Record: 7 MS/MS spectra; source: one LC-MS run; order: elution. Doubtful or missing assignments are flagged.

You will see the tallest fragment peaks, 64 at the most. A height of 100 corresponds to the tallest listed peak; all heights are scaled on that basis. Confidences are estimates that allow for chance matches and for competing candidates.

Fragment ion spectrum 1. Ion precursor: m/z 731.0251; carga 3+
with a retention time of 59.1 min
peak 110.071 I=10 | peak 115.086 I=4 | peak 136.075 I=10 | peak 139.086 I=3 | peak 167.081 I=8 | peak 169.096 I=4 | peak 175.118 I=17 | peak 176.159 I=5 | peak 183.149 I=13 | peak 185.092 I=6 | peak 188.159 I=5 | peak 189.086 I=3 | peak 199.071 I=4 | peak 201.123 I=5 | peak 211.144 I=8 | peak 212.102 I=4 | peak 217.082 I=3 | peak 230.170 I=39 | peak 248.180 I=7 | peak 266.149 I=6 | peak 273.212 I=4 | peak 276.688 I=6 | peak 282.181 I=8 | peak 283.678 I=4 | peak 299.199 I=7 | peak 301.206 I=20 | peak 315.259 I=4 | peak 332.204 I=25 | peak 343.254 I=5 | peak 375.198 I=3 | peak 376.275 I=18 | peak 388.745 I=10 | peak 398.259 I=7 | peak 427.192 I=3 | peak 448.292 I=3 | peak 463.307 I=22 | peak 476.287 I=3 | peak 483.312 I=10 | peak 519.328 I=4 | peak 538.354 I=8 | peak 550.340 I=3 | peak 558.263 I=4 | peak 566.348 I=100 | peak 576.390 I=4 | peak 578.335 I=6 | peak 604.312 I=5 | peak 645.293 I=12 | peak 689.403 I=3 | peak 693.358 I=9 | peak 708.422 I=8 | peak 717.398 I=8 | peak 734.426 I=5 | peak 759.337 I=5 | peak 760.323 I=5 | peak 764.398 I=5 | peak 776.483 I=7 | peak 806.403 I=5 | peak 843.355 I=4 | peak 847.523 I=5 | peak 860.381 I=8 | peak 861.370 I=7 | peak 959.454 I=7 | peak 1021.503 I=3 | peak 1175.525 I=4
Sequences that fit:
1. [+229.1629]-APPAPLAASEVTNSNS[+79.9663]AER, 80%
2. [+229.1629]-APPAPLAASEVTNS[+79.9663]NSAER, 15%
These differ only in where the modification sits.
Labelled peaks (first sequence): 175.118 y1 | 230.170 cleaved tag | 266.149 int PPA | 273.212 a1 | 282.181 int APL | 301.206 b1 | 375.198 y3 | 398.259 b2 | 476.287 int PPAPL | 538.354 a4 | 558.263 y5-H3PO4 | 566.348 b4 | 645.293 y6-H3PO4 | 759.337 y7-H3PO4 | 776.483 b6 | 847.523 b7 | 860.381 y8-H3PO4 | 959.454 y9-H3PO4 | 1175.525 y11-H3PO4

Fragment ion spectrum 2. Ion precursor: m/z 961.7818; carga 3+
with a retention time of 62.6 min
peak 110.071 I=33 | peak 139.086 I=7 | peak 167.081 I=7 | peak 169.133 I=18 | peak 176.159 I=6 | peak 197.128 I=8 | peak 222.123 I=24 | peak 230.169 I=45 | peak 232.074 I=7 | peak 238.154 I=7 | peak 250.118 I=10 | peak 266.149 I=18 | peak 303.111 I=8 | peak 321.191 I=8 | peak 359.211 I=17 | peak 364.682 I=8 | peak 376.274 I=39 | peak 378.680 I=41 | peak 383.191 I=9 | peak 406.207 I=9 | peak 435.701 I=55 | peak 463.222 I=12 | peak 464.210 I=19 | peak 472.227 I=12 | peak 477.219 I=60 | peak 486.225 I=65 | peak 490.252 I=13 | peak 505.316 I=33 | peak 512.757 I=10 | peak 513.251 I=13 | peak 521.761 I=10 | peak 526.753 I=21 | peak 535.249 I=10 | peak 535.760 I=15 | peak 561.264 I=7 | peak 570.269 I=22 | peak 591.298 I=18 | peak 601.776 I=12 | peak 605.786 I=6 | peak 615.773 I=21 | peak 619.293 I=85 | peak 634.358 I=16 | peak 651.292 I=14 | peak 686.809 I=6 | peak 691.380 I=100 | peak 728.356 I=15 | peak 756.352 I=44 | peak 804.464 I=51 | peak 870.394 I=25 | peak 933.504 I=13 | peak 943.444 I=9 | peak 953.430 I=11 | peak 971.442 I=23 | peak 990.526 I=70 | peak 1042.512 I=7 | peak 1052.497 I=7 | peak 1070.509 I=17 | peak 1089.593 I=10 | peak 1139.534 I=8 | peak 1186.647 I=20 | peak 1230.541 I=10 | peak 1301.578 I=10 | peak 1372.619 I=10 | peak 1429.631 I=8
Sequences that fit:
1. [+229.1629]-EMEHNTVC[+57.0215]AAGTS[+79.9663]PVGEIGEEK[+229.1629], 85%
2. [+229.1629]-EMEHNTVC[+57.0215]AAGT[+79.9663]SPVGEIGEEK[+229.1629], 10%
These differ only in where the modification sits.
Labelled peaks (first sequence): 110.071 H immonium | 169.133 int PV-CO | 197.128 int PV | 230.169 cleaved tag | 232.074 int C[+57.0215]A | 303.111 int C[+57.0215]AA | 359.211 b1 | 376.274 y1 | 378.680 b4(2+) | 383.191 int PVGE | 435.701 b5(2+) | 477.219 b6-H2O(2+) | 486.225 b6(2+) | 490.252 b2 | 505.316 y2 | 526.753 b7-H2O(2+) | 535.760 b7(2+) | 591.298 a3 | 615.773 b8(2+) | 619.293 b3 | 634.358 y3 | 651.292 b9(2+) | 686.809 b10(2+) | 691.380 y4 | 728.356 a4 | 756.352 b4 | 804.464 y5 | 870.394 b5 | 933.504 y6 | 943.444 a6 | 953.430 b6-H2O | 971.442 b6 | 990.526 y7 | 1042.512 a7 | 1052.497 b7-H2O | 1070.509 b7 | 1089.593 y8 | 1186.647 y9 | 1230.541 b8 | 1301.578 b9 | 1372.619 b10 | 1429.631 b11

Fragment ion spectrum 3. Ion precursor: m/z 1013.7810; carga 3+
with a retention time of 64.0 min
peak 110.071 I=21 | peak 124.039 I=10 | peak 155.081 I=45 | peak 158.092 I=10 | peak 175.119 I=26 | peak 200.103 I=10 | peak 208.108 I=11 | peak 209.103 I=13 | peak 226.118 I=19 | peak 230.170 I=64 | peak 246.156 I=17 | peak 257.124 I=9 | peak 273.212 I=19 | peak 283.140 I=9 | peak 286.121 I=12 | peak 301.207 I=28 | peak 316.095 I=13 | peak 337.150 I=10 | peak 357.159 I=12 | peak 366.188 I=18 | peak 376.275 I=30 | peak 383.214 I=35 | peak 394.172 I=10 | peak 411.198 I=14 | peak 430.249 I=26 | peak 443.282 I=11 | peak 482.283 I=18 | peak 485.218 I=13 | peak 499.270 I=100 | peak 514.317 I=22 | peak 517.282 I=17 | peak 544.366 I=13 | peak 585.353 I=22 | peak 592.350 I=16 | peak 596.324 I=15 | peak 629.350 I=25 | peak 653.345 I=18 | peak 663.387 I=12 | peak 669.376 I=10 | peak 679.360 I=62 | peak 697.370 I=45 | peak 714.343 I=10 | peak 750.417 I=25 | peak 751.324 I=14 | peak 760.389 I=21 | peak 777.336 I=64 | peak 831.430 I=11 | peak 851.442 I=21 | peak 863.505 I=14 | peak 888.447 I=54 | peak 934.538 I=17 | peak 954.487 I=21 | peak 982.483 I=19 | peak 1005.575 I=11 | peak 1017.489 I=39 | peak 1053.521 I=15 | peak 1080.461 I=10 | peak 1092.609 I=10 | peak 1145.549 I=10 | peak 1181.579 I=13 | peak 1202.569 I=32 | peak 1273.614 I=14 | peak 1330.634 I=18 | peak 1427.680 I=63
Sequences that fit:
1. [+229.1629]-AES[+79.9663]PTPGMAQGM[+15.9949]EPGAGQEGAMFVHAR, 70%
2. [+229.1629]-AESPT[+79.9663]PGMAQGM[+15.9949]EPGAGQEGAMFVHAR, 30%
These differ only in where the modification sits.
Labelled peaks (first sequence): 110.071 H immonium | 155.081 int PG | 158.092 y1-NH3 | 175.119 y1 | 200.103 int AQ | 209.103 int HA | 226.118 int PGA | 230.170 cleaved tag | 246.156 y2 | 257.124 int AQG | 273.212 a1 | 283.140 int PGAG | 286.121 int PGM | 301.207 b1 | 357.159 int PGMA | 366.188 y3-NH3 | 383.214 y3 | 411.198 int PGAGQ | 430.249 b2 | 482.283 y4 | 485.218 int PGMAQ | 499.270 b3-H3PO4 | 596.324 b4-H3PO4 | 629.350 y5 | 697.370 b5-H3PO4 | 714.343 y14(2+) | 760.389 y6 | 777.336 b5-H2O | 831.430 y7 | 851.442 b7-H3PO4 | 888.447 y8 | 982.483 b8-H3PO4 | 1017.489 y9 | 1053.521 b9-H3PO4 | 1080.461 b8 | 1145.549 y10 | 1181.579 b10-H3PO4 | 1202.569 y11 | 1273.614 y12 | 1330.634 y13 | 1427.680 y14

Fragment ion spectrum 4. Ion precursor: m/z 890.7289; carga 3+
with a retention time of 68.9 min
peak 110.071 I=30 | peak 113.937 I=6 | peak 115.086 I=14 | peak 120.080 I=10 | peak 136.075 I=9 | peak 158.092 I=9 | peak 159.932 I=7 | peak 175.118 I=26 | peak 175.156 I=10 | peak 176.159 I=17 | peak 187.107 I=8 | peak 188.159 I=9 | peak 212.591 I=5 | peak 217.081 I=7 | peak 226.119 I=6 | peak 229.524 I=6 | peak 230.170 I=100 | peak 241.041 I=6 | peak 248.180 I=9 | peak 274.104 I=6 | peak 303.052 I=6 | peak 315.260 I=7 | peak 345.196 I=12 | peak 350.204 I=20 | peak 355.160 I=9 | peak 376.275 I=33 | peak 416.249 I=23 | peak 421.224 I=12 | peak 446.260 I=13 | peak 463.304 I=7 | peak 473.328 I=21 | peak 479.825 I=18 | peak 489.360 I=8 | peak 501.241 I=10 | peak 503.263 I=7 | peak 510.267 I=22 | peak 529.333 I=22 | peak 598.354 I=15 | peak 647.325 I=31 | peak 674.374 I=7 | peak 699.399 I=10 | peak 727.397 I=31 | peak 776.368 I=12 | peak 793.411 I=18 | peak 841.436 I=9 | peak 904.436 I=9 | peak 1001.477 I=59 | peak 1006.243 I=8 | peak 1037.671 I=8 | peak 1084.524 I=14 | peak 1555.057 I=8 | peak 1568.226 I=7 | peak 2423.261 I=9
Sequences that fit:
1. [+229.1629]-WIS[+79.9663]ENQDSADVDPQEHSFTR, 99%
Labelled peaks: 110.071 H immonium | 120.080 F immonium | 158.092 y1-NH3 | 175.118 y1 | 226.119 int PQ | 230.170 cleaved tag | 274.104 int DSA | 355.160 int PQE | 416.249 b1 | 501.241 y8(2+) | 510.267 y4 | 529.333 b2 | 598.354 b3-H3PO4 | 647.325 y5 | 727.397 b4-H3PO4 | 776.368 y6 | 841.436 b5-H3PO4 | 1001.477 y8 | 1084.524 b7-H3PO4

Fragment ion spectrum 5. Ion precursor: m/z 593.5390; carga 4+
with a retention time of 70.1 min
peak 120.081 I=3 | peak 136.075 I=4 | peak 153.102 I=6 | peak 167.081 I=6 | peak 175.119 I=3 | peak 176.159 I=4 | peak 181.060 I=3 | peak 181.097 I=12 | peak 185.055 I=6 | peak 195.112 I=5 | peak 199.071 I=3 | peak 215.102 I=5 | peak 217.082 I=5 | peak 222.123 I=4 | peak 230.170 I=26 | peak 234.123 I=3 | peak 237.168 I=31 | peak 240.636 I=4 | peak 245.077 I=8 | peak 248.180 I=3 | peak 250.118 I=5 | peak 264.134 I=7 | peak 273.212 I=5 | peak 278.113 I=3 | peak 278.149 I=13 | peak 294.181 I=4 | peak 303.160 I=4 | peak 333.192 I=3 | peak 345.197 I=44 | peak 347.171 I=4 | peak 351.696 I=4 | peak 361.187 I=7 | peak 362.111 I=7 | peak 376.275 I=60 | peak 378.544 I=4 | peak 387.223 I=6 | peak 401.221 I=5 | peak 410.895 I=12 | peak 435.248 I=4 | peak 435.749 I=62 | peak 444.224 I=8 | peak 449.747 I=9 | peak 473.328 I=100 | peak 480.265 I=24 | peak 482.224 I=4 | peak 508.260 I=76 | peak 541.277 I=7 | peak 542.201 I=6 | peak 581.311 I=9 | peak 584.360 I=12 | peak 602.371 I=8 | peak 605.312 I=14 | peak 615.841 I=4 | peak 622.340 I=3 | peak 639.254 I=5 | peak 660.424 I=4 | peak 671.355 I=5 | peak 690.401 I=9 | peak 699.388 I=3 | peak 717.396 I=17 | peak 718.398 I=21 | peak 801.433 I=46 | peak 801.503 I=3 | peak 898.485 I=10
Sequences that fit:
1. [+229.1629]-DYPLT[+79.9663]PPPS[+79.9663]PTVDEPK[+229.1629], 80%
2. [+229.1629]-DYPLT[+79.9663]PPPSPT[+79.9663]VDEPK[+229.1629], 15%
These differ only in where the modification sits.
Labelled peaks (first sequence): 136.075 Y immonium | 195.112 int PP | 215.102 int VD | 217.082 int DE-CO | 230.170 cleaved tag | 237.168 y2(2+) | 245.077 int DE | 345.197 b1 | 362.111 int PPS[+79.9663] | 376.275 y1 | 473.328 y2 | 480.265 a2 | 508.260 b2 | 584.360 y3-H2O | 602.371 y3 | 605.312 b3 | 690.401 a4 | 699.388 y4-H2O | 717.396 y4 | 718.398 b4 | 801.433 b5-H3PO4 | 898.485 b6-H3PO4

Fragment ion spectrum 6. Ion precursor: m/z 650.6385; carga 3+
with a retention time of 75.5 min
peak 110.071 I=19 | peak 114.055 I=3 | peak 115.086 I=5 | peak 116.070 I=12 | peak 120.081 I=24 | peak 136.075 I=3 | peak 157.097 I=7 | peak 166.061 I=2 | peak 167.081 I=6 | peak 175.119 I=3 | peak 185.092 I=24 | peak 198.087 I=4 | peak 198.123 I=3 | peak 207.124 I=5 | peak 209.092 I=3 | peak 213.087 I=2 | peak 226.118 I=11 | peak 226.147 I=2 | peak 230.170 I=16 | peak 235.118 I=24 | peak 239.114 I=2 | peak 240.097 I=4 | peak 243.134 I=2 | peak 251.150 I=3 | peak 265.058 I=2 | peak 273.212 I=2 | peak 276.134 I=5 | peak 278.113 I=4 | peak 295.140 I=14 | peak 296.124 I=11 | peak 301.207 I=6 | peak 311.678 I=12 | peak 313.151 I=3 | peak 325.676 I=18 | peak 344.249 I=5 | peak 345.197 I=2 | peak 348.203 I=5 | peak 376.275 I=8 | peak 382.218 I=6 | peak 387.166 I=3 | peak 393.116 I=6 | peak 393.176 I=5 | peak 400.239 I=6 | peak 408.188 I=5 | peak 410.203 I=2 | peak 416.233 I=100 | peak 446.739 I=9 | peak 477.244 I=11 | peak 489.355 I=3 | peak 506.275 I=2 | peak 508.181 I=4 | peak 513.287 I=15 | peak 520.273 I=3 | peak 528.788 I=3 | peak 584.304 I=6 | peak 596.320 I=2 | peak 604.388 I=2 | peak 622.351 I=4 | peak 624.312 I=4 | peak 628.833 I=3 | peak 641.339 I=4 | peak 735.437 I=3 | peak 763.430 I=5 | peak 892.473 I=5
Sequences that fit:
1. [+229.1629]-ADPHLEFQQFPQS[+79.9663]P, 99%
Labelled peaks: 110.071 H immonium | 116.070 y1 | 120.081 F immonium | 185.092 y2-H3PO4 | 198.123 int PQ-CO | 207.124 int PH-CO | 213.087 int DP | 226.118 int PQ | 230.170 cleaved tag | 235.118 int PH | 243.134 int LE | 251.150 int HL | 265.058 y2-H2O | 273.212 a1 | 276.134 int FQ | 301.207 b1 | 313.151 y3-H3PO4 | 325.676 b4(2+) | 348.203 int PHL | 382.218 b5(2+) | 393.116 y3-H2O | 410.203 y4-H3PO4 | 416.233 b2 | 446.739 b6(2+) | 477.244 int PHLE | 508.181 y4 | 513.287 b3 | 520.273 b7(2+) | 584.304 b8(2+) | 624.312 int PHLEF | 735.437 a5 | 763.430 b5 | 892.473 b6

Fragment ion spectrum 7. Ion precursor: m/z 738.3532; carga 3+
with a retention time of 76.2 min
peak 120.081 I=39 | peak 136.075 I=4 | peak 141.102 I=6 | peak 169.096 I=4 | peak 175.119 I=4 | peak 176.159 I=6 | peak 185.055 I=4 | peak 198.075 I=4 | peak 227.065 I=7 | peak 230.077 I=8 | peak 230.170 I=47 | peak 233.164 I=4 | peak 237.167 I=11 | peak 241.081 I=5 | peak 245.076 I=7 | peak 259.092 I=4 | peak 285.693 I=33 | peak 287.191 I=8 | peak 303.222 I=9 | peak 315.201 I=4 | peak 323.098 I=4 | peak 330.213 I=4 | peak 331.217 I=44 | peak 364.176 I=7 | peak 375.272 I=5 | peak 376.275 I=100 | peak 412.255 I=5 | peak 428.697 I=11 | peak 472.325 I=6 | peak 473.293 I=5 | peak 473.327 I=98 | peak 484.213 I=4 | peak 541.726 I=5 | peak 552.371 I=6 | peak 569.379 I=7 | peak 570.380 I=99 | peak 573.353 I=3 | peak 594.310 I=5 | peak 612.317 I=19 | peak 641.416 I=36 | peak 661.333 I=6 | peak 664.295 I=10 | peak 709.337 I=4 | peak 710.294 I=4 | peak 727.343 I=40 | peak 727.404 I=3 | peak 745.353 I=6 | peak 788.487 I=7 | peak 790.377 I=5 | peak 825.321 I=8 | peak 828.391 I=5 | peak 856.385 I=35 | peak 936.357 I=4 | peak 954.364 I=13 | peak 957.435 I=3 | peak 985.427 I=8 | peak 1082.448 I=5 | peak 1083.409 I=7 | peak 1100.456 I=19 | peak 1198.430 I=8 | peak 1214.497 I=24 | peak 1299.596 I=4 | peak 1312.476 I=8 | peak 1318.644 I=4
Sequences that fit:
1. [+229.1629]-TPS[+79.9663]DDEEDNLFAPPK[+229.1629], 95%
Labelled peaks: 120.081 F immonium | 141.102 int AP-CO | 169.096 int AP | 227.065 int DE-H2O | 230.077 int DN | 230.170 cleaved tag | 237.167 y2(2+) | 241.081 int EE-H2O | 245.076 int DE | 259.092 int EE | 285.693 y3(2+) | 303.222 a1 | 331.217 b1 | 376.275 y1 | 473.327 y2 | 552.371 y3-H2O | 570.380 y3 | 612.317 b4-H3PO4 | 641.416 y4 | 710.294 b4 | 727.343 b5-H3PO4 | 788.487 y5 | 825.321 b5 | 856.385 b6-H3PO4 | 936.357 b6-H2O | 954.364 b6 | 985.427 b7-H3PO4 | 1083.409 b7 | 1100.456 b8-H3PO4 | 1198.430 b8 | 1214.497 b9-H3PO4 | 1312.476 b9

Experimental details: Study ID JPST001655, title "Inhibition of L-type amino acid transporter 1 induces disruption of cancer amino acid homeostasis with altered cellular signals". The origin of the sample is Homo sapiens. Sample details: material: biliary tract cancer cells; strain: KKU-055; time: 30 min; extract: Fe(III)-IMAC phosphopeptide enrichment. Peptides were produced with trypsin as the protease. The instrument used was Q Exactive.